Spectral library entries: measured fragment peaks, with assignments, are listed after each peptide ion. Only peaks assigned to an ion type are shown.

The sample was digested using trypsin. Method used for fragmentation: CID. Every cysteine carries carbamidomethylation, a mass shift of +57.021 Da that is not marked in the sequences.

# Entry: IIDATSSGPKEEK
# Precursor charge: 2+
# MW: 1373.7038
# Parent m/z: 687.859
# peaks
86.10|25 [immonium L/I]
199.18|58 [a_2]
342.20|32 [b_3]
496.28|35 [b_5-H2O]
574.77|100 [y_11²⁺]
622.32|24 [y_12-H2O²⁺]
670.35|16 [b_7-H2O]
678.85|23 [precursor-H2O²⁺]
774.39|11 [y_7]
861.42|23 [y_8]
962.48|8 [y_9]
1148.55|43 [y_11]
1261.62|21 [y_12]
Match confidence: very high, 99%